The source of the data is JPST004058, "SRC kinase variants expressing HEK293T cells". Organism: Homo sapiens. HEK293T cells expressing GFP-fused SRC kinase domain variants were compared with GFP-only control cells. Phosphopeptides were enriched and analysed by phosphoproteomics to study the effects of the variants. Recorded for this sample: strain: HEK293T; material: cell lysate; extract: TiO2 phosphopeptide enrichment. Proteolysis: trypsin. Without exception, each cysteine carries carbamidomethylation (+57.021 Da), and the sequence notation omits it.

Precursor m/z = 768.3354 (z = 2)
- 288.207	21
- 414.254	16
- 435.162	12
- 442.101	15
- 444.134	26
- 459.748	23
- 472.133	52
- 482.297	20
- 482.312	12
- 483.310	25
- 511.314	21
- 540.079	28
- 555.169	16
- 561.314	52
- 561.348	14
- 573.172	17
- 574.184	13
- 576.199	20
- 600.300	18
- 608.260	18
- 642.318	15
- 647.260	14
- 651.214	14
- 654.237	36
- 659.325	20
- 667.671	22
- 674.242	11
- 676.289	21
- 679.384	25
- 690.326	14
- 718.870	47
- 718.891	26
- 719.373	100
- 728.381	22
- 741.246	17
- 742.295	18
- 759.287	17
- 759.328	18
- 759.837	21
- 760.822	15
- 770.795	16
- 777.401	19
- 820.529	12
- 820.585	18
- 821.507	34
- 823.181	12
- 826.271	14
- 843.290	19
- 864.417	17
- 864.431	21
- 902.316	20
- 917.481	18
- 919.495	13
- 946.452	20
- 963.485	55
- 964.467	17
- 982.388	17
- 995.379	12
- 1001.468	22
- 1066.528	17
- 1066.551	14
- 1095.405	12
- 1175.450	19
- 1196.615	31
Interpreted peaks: 561.314 y5, 777.401 y7 +SE, 864.417 y8 +S, 963.485 y9 +V, 472.133 b3 +PY[+79.9663]M, 573.172 b4 +T, 759.287 b6 +VS, 946.452 y9-NH3, 555.169 b4-H2O, 654.237 b5-H2O, 444.134 a3, 759.328 precursor-H2O²⁺
Likeliest peptide: PY[+79.9663]MTVSSEFPAAR - 65%